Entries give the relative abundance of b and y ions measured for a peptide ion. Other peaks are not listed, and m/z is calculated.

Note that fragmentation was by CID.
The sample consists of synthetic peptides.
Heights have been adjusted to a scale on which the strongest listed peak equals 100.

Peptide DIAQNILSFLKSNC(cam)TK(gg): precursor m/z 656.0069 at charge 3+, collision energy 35
BEGIN PEAKS
m/z=229.118, I=11 (b2)
m/z=261.156, I=2 (y1)
m/z=300.155, I=3 (b3)
m/z=362.203, I=1 (y2)
m/z=426.206, I=2 (y6++)
m/z=428.214, I=1 (b4)
m/z=482.748, I=1 (y7++)
m/z=522.234, I=2 (y3)
m/z=542.257, I=5 (b5)
m/z=556.282, I=4 (y8++)
m/z=599.798, I=8 (y9++)
m/z=622.356, I=2 (b11++)
m/z=636.277, I=4 (y4)
m/z=712.882, I=7 (y11++)
m/z=722.893, I=2 (b13++)
m/z=723.309, I=4 (y5)
m/z=768.425, I=2 (b7)
m/z=769.903, I=19 (y12++)
m/z=833.933, I=25 (y13++)
m/z=851.404, I=2 (y6)
m/z=853.433, I=2 (b15++)
m/z=855.457, I=1 (b8)
m/z=869.451, I=100 (y14++)
END PEAKS

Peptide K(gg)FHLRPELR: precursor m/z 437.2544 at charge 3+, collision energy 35
BEGIN PEAKS
m/z=175.119, I=4 (y1)
m/z=257.653, I=2 (y4++)
m/z=288.203, I=56 (y2)
m/z=335.703, I=23 (y5++)
m/z=390.214, I=24 (b2)
m/z=392.245, I=49 (y6++)
m/z=398.732, I=23 (b5++)
m/z=417.246, I=5 (y3)
m/z=447.259, I=1 (b6++)
m/z=460.775, I=100 (y7++)
m/z=511.780, I=34 (b7++)
m/z=514.298, I=22 (y4)
m/z=527.273, I=8 (b3)
m/z=534.309, I=53 (y8++)
m/z=568.322, I=7 (b8++)
m/z=640.357, I=4 (b4)
m/z=796.458, I=2 (b5)
END PEAKS

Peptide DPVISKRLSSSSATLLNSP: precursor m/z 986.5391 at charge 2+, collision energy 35
BEGIN PEAKS
m/z=312.155, I=2 (b3)
m/z=425.239, I=3 (b4)
m/z=512.271, I=1 (b5)
m/z=730.907, I=2 (y14++)
m/z=771.928, I=5 (b15++)
m/z=774.423, I=1 (y15++)
m/z=796.468, I=2 (b7)
m/z=828.470, I=11 (b16++)
m/z=830.965, I=1 (y16++)
m/z=880.499, I=2 (y17++)
m/z=885.491, I=11 (b17++)
m/z=909.552, I=3 (b8)
m/z=929.026, I=100 (y18++)
m/z=976.495, I=1 (y10)
m/z=996.584, I=2 (b9)
m/z=1328.717, I=4 (b13)
m/z=1332.712, I=2 (y13)
m/z=1429.765, I=2 (b14)
m/z=1542.849, I=5 (b15)
m/z=1547.839, I=2 (y15)
m/z=1655.933, I=2 (b16)
END PEAKS

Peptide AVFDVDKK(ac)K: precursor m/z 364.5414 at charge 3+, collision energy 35
BEGIN PEAKS
m/z=171.113, I=8 (b2)
m/z=223.160, I=2 (y3++)
m/z=330.208, I=3 (y5++)
m/z=388.203, I=2 (b7++)
m/z=461.256, I=100 (y7++)
m/z=510.790, I=4 (y8++)
END PEAKS

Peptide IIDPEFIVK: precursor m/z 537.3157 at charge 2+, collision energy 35
BEGIN PEAKS
m/z=227.175, I=28 (b2)
m/z=342.202, I=18 (b3)
m/z=424.232, I=4 (y7++)
m/z=732.429, I=37 (y6)
m/z=847.456, I=100 (y7)
m/z=927.519, I=2 (b8)
m/z=960.540, I=5 (y8)
END PEAKS

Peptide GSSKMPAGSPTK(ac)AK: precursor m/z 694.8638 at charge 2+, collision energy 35
BEGIN PEAKS
m/z=360.188, I=6 (b4)
m/z=449.753, I=1 (y9++)
m/z=491.228, I=29 (b5)
m/z=515.273, I=2 (y10++)
m/z=579.321, I=2 (y11++)
m/z=586.356, I=5 (y5)
m/z=621.811, I=1 (b13++)
m/z=622.837, I=3 (y12++)
m/z=659.318, I=3 (b7)
m/z=673.388, I=3 (y6)
m/z=716.340, I=1 (b8)
m/z=730.409, I=5 (y7)
m/z=801.446, I=2 (y8)
m/z=803.372, I=3 (b9)
m/z=898.499, I=100 (y9)
m/z=900.424, I=2 (b10)
m/z=1029.540, I=20 (y10)
m/z=1171.578, I=1 (b12)
m/z=1242.615, I=3 (b13)
END PEAKS

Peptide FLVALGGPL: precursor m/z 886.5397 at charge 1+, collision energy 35
BEGIN PEAKS
m/z=286.176, I=2 (y3)
m/z=343.198, I=2 (y4)
m/z=360.228, I=2 (b3)
m/z=431.265, I=9 (b4)
m/z=456.282, I=19 (y5)
m/z=527.319, I=27 (y6)
m/z=544.349, I=29 (b5)
m/z=601.371, I=29 (b6)
m/z=626.387, I=12 (y7)
m/z=658.392, I=100 (b7)
m/z=755.445, I=10 (b8)
END PEAKS

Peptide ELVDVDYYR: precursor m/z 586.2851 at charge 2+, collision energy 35
BEGIN PEAKS
m/z=175.119, I=11 (y1)
m/z=243.134, I=11 (b2)
m/z=338.182, I=17 (y2)
m/z=342.202, I=5 (b3)
m/z=358.174, I=2 (y5++)
m/z=415.688, I=15 (y6++)
m/z=457.229, I=8 (b4)
m/z=465.222, I=24 (y7++)
m/z=501.246, I=30 (y3)
m/z=521.764, I=5 (y8++)
m/z=556.298, I=19 (b5)
m/z=616.273, I=100 (y4)
m/z=671.325, I=11 (b6)
m/z=715.341, I=37 (y5)
m/z=830.368, I=65 (y6)
m/z=834.388, I=4 (b7)
m/z=929.436, I=23 (y7)
m/z=997.451, I=9 (b8)
END PEAKS

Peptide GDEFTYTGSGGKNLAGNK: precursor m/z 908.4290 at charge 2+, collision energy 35
BEGIN PEAKS
m/z=261.156, I=1 (y2)
m/z=302.098, I=2 (b3)
m/z=318.177, I=11 (y3)
m/z=389.214, I=15 (y4)
m/z=449.167, I=4 (b4)
m/z=502.298, I=11 (y5)
m/z=550.214, I=9 (b5)
m/z=552.294, I=5 (y12++)
m/z=600.762, I=1 (b12++)
m/z=616.341, I=21 (y6)
m/z=633.826, I=15 (y13++)
m/z=684.349, I=30 (y14++)
m/z=713.278, I=8 (b6)
m/z=714.326, I=4 (b14++)
m/z=744.436, I=6 (y7)
m/z=749.844, I=5 (b15++)
m/z=757.884, I=31 (y15++)
m/z=778.355, I=10 (b16++)
m/z=801.458, I=19 (y8)
m/z=814.325, I=10 (b7)
m/z=822.405, I=99 (y16++)
m/z=835.376, I=7 (b17++)
m/z=858.479, I=40 (y9)
m/z=871.347, I=7 (b8)
m/z=879.918, I=3 (y17++)
m/z=945.511, I=26 (y10)
m/z=958.379, I=6 (b9)
m/z=1002.533, I=92 (y11)
m/z=1015.400, I=2 (b10)
m/z=1103.580, I=100 (y12)
m/z=1200.517, I=5 (b12)
m/z=1266.644, I=48 (y13)
m/z=1314.560, I=7 (b13)
m/z=1367.691, I=19 (y14)
m/z=1427.644, I=19 (b14)
m/z=1498.681, I=21 (b15)
m/z=1514.760, I=1 (y15)
m/z=1555.702, I=3 (b16)
m/z=1669.745, I=6 (b17)
END PEAKS

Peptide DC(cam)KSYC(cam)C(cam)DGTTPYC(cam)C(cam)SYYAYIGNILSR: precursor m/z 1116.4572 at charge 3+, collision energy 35
BEGIN PEAKS
m/z=375.235, I=4 (y3)
m/z=488.319, I=2 (y4)
m/z=602.362, I=7 (y5)
m/z=654.255, I=3 (b5)
m/z=659.383, I=40 (y6)
m/z=772.468, I=29 (y7)
m/z=790.382, I=1 (y13++)
m/z=804.792, I=1 (b13++)
m/z=814.286, I=3 (b6)
m/z=870.398, I=4 (y14++)
m/z=935.531, I=28 (y8)
m/z=964.822, I=2 (b15++)
m/z=974.316, I=3 (b7)
m/z=1000.456, I=100 (y16++)
m/z=1006.568, I=24 (y9)
m/z=1008.339, I=6 (b16++)
m/z=1050.979, I=27 (y17++)
m/z=1089.343, I=13 (b8)
m/z=1101.503, I=1 (y18++)
m/z=1130.014, I=2 (y19++)
m/z=1146.365, I=2 (b9)
m/z=1169.631, I=25 (y10)
m/z=1171.402, I=11 (b18++)
m/z=1187.528, I=3 (y20++)
m/z=1206.920, I=10 (b19++)
m/z=1247.413, I=10 (b10)
m/z=1267.543, I=6 (y21++)
m/z=1288.452, I=14 (b20++)
m/z=1332.695, I=10 (y11)
m/z=1344.994, I=15 (b21++)
m/z=1347.558, I=3 (y22++)
m/z=1348.460, I=45 (b11)
m/z=1373.505, I=4 (b22++)
m/z=1419.727, I=6 (y12)
m/z=1430.526, I=3 (b23++)
m/z=1472.606, I=3 (y24++)
m/z=1487.068, I=16 (b24++)
m/z=1543.610, I=5 (b25++)
m/z=1579.757, I=4 (y13)
m/z=1608.576, I=4 (b13)
m/z=1739.788, I=2 (y14)
END PEAKS

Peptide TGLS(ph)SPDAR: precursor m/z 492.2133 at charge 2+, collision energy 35
BEGIN PEAKS
m/z=159.076, I=6 (b2)
m/z=175.119, I=10 (y1)
m/z=246.156, I=100 (y2)
m/z=272.160, I=19 (b3)
m/z=273.138, I=2 (y5++)
m/z=356.637, I=2 (y6++)
m/z=361.183, I=4 (y3)
m/z=413.179, I=34 (y7++)
m/z=439.159, I=7 (b4)
m/z=441.689, I=21 (y8++)
m/z=458.236, I=47 (y4)
m/z=526.191, I=12 (b5)
m/z=545.268, I=34 (y5)
m/z=623.244, I=2 (b6)
m/z=712.266, I=37 (y6)
m/z=738.271, I=67 (b7)
m/z=809.308, I=2 (b8)
m/z=825.350, I=3 (y7)
m/z=882.372, I=1 (y8)
END PEAKS

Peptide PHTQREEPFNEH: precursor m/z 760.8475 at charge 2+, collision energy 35
BEGIN PEAKS
m/z=235.119, I=13 (b2)
m/z=285.119, I=1 (y2)
m/z=399.162, I=8 (y3)
m/z=488.236, I=8 (b8++)
m/z=561.770, I=2 (b9++)
m/z=618.791, I=10 (b10++)
m/z=620.326, I=7 (b5)
m/z=643.283, I=83 (y5)
m/z=683.313, I=81 (b11++)
m/z=712.321, I=39 (y11++)
m/z=749.369, I=7 (b6)
m/z=772.326, I=3 (y6)
m/z=878.411, I=100 (b7)
m/z=901.369, I=2 (y7)
m/z=975.464, I=2 (b8)
m/z=1057.470, I=4 (y8)
m/z=1122.533, I=13 (b9)
m/z=1185.528, I=2 (y9)
m/z=1236.576, I=14 (b10)
m/z=1286.576, I=18 (y10)
m/z=1365.618, I=39 (b11)
END PEAKS